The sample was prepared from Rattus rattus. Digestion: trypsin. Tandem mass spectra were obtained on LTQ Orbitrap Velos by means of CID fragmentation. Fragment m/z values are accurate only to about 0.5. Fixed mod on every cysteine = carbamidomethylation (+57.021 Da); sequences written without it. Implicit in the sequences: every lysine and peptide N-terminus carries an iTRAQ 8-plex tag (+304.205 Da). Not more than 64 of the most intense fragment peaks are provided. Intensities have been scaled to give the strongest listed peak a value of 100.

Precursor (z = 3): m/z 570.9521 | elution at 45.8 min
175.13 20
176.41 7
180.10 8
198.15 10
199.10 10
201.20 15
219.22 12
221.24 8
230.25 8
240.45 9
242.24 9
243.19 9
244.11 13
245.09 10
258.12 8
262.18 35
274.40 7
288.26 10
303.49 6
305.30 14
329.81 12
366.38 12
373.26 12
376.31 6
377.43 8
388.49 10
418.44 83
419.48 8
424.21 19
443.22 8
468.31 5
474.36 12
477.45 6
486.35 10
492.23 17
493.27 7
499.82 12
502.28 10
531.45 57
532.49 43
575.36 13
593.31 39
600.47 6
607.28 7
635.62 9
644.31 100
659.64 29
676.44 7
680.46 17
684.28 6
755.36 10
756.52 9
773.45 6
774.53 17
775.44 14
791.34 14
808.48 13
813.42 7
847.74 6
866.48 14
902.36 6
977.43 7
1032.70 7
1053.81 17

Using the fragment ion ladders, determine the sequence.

Taking the precursor at m/z 570.9521 with its charge of 3+, we get a neutral mass of 1709.834 Da.

The y ladder begins at 19.018 (water plus a proton) and is read from the C-terminus:
y1 175.13: +156.11 = R
y2 262.18: +87.05 = S
y4 492.23: +230.05 = tentatively D + D, or E + T, or M + V, order unknown
y5 593.31: +101.08 = T
y6 680.46: +87.15 = S
y7 808.48: +128.02 = Q
Between the last y ion and the whole peptide (MH+): 902.36 = a gap, left open

Starting from a proton (1.007), the b series reads from the N-terminus:
b1 418.44: +417.43 = L/I with the terminal +304.21
b2 531.45: +113.01 = L/I
b4 774.53: +243.08 = tentatively D + Q, or E + N, or G + W, or R + S, order unknown

Given the precursor mass, the b ion at 774.53 and the y ion at 808.48 break bonds that are 128.84 apart: E

So far the sequence reads LL<243.08>EQST<230.05>SR, with masses in place of the unread parts. L is written for L/I.

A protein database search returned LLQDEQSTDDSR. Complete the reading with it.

Gap 243.08 -> QD (243.086)
Gap 230.05 -> DD (230.054)
Whole peptide: calculated 1709.837 Da, measured 1709.834.

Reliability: very strong
Annotation:
175.13  y1
262.18  y2
492.23  y4
593.31  y5
680.46  y6
808.48  y7
418.44  b1
531.45  b2
774.53  b4
575.36  y5-H2O
791.34  y7-NH3
419.48  b1 isotope
493.27  y4 isotope